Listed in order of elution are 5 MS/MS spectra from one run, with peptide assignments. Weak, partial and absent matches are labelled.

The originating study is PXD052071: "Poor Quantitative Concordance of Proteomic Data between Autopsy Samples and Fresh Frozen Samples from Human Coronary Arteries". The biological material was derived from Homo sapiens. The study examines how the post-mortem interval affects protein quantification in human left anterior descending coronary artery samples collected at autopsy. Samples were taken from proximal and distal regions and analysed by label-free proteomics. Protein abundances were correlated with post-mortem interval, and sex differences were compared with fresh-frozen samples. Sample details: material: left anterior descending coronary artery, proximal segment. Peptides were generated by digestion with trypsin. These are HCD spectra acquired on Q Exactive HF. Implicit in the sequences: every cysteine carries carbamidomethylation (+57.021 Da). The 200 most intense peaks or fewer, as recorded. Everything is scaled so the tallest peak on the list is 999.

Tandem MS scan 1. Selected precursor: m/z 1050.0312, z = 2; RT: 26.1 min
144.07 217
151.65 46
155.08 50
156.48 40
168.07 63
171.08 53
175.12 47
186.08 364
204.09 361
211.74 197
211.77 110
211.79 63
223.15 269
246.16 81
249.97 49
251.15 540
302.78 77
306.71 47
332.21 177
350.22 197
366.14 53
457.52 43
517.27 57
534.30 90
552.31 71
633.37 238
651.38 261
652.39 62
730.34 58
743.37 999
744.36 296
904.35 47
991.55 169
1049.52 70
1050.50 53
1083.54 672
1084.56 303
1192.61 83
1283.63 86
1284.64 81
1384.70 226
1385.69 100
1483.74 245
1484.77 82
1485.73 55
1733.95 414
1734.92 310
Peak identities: none
Potential peptides: unassigned

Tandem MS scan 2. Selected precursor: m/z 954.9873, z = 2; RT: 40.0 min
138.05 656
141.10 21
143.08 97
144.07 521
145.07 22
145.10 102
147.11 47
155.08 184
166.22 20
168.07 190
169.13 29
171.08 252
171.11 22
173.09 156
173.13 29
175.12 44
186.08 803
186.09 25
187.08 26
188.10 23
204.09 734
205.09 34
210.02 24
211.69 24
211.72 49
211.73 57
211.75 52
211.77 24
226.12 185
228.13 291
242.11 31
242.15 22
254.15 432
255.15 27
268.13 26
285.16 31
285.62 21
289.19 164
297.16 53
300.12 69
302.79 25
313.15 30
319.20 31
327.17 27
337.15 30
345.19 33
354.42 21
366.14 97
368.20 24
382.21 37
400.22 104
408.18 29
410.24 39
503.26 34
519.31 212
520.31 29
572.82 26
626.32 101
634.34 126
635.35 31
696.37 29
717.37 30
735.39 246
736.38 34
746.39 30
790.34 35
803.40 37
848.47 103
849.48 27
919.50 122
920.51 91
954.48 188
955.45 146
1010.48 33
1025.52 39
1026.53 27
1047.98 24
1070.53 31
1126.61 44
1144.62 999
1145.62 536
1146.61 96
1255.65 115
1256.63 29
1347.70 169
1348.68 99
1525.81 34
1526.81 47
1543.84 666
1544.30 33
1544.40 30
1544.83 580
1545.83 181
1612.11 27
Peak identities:
mz,ion
147.11,y1 +K
319.20,y3 +AT
519.31,y5 +SL
634.34,y6 +D
735.39,y7 +T
368.20,y7++
848.47,y8 +I
919.50,y9 +A
1144.62,y11 +PQ
572.82,y11++
173.09,b2 +AT
400.22,b4 +VQ
696.37,b7 +PQA
1025.52,b10 +ITD
717.37,y7-H2O
1126.61,y11-H2O
1255.65,y12-NH3
155.08,b2-H2O
254.15,b3-H2O
382.21,b4-H2O
145.10,a2
138.05,oxonium HexNAc fragment
144.07,oxonium HexNAc fragment
168.07,oxonium HexNAc-2H2O
186.08,oxonium HexNAc-H2O
204.09,oxonium HexNAc
366.14,oxonium HexHexNAc
1543.84,Y0
226.12,QP internal
228.13,VQ internal
297.16,PQA internal
410.24,PQAI internal
626.32,PQAITD internal
145.07,oxonium HexNAc fragment 13C
187.08,oxonium HexNAc-H2O 13C
205.09,oxonium HexNAc 13C
255.15,b3-H2O 13C
635.35,y6 13C
736.38,y7 13C
849.48,y8 13C
920.51,y9 13C
1145.62,y11 13C
1544.83,Y0 13C
1545.83,Y0 13C2
Potential peptides:
  ATVQPQAITDSLATK plus O-linked sugar of composition HexNAc1Hex1 (+365.132 Da), site not determined | probable

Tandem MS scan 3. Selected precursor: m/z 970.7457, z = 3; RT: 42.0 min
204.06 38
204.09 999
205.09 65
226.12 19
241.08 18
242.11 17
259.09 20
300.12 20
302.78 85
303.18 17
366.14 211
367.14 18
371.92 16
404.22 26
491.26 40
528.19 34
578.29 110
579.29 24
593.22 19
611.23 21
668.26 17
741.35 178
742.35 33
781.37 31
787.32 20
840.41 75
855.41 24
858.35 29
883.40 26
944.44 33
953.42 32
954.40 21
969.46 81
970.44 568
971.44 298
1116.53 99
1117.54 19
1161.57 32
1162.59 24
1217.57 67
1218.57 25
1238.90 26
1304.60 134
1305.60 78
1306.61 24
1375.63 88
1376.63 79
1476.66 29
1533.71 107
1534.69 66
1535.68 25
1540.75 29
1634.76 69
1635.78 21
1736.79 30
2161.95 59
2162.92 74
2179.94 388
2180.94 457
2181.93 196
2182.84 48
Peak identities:
mz,ion
303.18,y2 +QR
404.22,y3 +T
491.26,y4 +S
578.29,y5 +S
741.35,y6 +Y
840.41,y7 +V
1116.53,y9 +FE
1217.57,y10 +T
1304.60,y11 +S
1375.63,y12 +A
1533.71,y14 +GT
1634.76,y15 +T
259.09,b2 +EE
241.08,b2-H2O
787.32,b8-H2O
858.35,b9-H2O
204.09,oxonium HexNAc
366.14,oxonium HexHexNAc
528.19,oxonium Hex2HexNAc
2179.94,Y0
205.09,oxonium HexNAc 13C
367.14,oxonium HexHexNAc 13C
579.29,y5 13C
742.35,y6 13C
1218.57,y10 13C
1305.60,y11 13C
1306.61,y11 13C2
1376.63,y12 13C
2180.94,Y0 13C
2181.93,Y0 13C2
Potential peptides:
  EEEGTTGTASTFEVYSSTQR and O-linked sugar of composition HexNAc2Hex2 (+730.264 Da), position not fixed by the fragments | probable

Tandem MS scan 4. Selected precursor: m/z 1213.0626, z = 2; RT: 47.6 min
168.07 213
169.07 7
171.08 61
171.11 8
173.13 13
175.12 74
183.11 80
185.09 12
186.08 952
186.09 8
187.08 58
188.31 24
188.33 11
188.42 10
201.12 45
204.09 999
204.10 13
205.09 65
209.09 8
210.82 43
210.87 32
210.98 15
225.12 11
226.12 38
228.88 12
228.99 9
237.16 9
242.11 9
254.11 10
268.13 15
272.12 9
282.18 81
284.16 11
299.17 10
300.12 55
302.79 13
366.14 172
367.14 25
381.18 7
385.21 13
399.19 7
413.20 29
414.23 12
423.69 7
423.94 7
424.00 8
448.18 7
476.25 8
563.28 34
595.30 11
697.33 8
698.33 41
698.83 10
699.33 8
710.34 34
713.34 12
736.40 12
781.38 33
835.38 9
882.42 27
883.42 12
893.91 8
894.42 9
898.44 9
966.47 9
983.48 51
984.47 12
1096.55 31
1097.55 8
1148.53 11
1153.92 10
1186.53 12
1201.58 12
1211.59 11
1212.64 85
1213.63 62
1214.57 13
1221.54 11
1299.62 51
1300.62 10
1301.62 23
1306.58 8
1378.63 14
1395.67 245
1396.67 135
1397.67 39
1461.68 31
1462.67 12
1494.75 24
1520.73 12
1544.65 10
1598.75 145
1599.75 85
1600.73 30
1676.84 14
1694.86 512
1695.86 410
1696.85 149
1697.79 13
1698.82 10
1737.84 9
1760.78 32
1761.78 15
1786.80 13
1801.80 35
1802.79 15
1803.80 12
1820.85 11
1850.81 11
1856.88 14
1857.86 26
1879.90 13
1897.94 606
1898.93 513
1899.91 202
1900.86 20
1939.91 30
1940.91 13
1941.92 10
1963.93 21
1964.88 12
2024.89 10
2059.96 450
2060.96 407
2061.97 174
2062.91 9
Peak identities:
mz,ion
175.12,y1 +R
563.28,y5
710.34,y6 +F
781.38,y7 +A
882.42,y8 +T
983.48,y9 +T
1096.55,y10 +I
1395.67,y13 +PSD
698.33,y13++
1494.75,y14 +V
201.12,b2 +VT
1520.73,b15
1378.63,y13-NH3
183.11,b2-H2O
282.18,b3-H2O
173.13,a2
168.07,oxonium HexNAc-2H2O
186.08,oxonium HexNAc-H2O
204.09,oxonium HexNAc
366.14,oxonium HexHexNAc
1694.86,Y0
1897.94,Y1
185.09,PS internal
284.16,VPS internal
300.12,PSD internal
385.21,TVPS internal
399.19,VPSD internal
413.20,PSDI internal
169.07,oxonium HexNAc-2H2O 13C
187.08,oxonium HexNAc-H2O 13C
205.09,oxonium HexNAc 13C
367.14,oxonium HexHexNAc 13C
698.83,y13++ 13C
699.33,y13++ 13C2
883.42,y8 13C
1097.55,y10 13C
1396.67,y13 13C
1397.67,y13 13C2
1695.86,Y0 13C
1696.85,Y0 13C2
Potential peptides:
  VTVPSDITTAFSSVDR and O-linked sugar of composition HexNAc2Hex2 (+730.264 Da), position not fixed by the fragments | probable

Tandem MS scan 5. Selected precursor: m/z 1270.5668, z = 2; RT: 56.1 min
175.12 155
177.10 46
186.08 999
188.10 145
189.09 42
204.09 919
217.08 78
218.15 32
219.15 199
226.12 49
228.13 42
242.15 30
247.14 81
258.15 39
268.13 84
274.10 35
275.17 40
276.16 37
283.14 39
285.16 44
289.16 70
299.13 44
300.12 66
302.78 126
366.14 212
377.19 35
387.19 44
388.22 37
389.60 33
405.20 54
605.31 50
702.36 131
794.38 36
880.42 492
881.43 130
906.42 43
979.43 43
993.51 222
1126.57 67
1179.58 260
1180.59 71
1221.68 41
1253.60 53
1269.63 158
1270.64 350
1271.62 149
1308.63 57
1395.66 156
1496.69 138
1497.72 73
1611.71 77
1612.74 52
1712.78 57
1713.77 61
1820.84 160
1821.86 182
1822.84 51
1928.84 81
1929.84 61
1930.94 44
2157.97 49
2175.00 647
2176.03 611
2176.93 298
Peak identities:
mz,ion
276.16,y2 +EK
405.20,y3 +E
605.31,y5 +TV
880.42,y8 +SST
993.51,y9 +I
1179.58,y10 +W
1308.63,y11 +E
1395.66,y12 +S
1496.69,y13 +T
1611.71,y14 +D
1712.78,y15 +T
1928.84,y17 +SE
247.14,b2 +FV
258.15,y2-H2O
387.19,y3-H2O
219.15,a2
186.08,oxonium HexNAc-H2O
204.09,oxonium HexNAc
366.14,oxonium HexHexNAc
2175.00,Y0
189.09,TS internal
217.08,SE internal
881.43,y8 13C
1180.59,y10 13C
1929.84,y17 13C
Potential peptides:
  FVSETDTSEWISSTTVEEK + O-linked sugar of composition HexNAc1Hex1 (+365.132 Da) (site open) | probable